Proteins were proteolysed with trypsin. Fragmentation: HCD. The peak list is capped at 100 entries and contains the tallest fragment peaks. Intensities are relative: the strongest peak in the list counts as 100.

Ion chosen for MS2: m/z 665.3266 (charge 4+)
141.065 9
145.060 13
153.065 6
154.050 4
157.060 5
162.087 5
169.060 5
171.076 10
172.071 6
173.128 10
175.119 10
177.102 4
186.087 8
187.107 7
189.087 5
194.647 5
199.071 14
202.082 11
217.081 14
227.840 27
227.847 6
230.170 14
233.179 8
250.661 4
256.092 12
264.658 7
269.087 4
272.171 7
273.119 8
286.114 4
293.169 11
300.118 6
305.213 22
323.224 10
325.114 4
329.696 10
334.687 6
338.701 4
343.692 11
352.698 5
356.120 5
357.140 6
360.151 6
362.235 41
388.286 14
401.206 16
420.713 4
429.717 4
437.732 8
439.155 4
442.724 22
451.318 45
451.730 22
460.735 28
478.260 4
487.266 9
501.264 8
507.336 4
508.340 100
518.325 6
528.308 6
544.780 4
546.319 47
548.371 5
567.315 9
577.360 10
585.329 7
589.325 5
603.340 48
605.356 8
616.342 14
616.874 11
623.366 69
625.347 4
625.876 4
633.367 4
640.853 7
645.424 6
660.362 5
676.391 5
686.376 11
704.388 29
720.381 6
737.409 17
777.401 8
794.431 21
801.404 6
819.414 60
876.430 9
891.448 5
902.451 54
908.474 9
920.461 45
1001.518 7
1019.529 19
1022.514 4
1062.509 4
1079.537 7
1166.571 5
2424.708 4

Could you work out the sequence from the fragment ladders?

The precursor ion (m/z 665.3266, charge 4+) has a neutral mass of 2657.277 Da.

y fragments, read from the C-terminus, starting with one water and one proton (19.018):
y1 451.318: +432.300 = K(+304.21)
y2 508.340: +57.022 = G
y3 623.366: +115.026 = possibly D
y4 737.409: +114.043 = N
y5 794.431: +57.022 = G
y6 908.474: +114.043 = N
y7 1022.514: +114.040 = N
y8 1079.537: +57.023 = G
y9 1166.571: +87.034 = S
End of the y ladder to MH+: 1491.71 = a gap that this step does not resolve

b series, reading in from the N-terminus, initial value a proton (1.007):
b1 362.235: +361.228 = G with the terminal +304.21
b3 546.319: +184.084 = perhaps P + S (order unknown)
b4 603.340: +57.021 = G
b5 704.388: +101.048 = T
b6 819.414: +115.026 = D
b7 920.461: +101.047 = T
b8 1019.529: +99.068 = V

Given the precursor mass, the b ion at 1019.529 and the y ion at 1166.571 break bonds that are 473.19 apart: a gap that this step does not resolve

That gives [TMTpro]-G<184.084>GTDTV<473.19>SGNNGN<115.026>GK[TMTpro]; these steps do not settle the rest.

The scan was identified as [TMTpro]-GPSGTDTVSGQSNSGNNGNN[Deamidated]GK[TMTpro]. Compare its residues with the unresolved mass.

- PS: calculated 184.085, observed 184.084
- SGQSN: calculated 473.187, observed 473.19
- N[Deamidated]: calculated 115.027, observed 115.026
The peptide's calculated mass is 2657.277 Da.

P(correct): 0.99
Fragment matches:
mz,ion
451.318,y1
508.340,y2
623.366,y3
737.409,y4
794.431,y5
908.474,y6
1022.514,y7
1079.537,y8
1166.571,y9
362.235,b1
546.319,b3
603.340,b4
704.388,b5
819.414,b6
920.461,b7
1019.529,b8
605.356,y3-18
720.381,y4-17
777.401,y5-17
891.448,y6-17
1062.509,y8-17
528.308,b3-18
585.329,b4-18
686.376,b5-18
801.404,b6-18
902.451,b7-18
1001.518,b8-18
518.325,a3
676.391,a5
145.060,internal SG
172.071,internal GN
186.087,internal GQ
187.107,internal VS
189.087,internal TD-28
199.071,internal TD-18
202.082,internal SN
217.081,internal TD
273.119,internal SGQ
286.114,internal GNN
360.151,internal SGQS
305.213,intact tag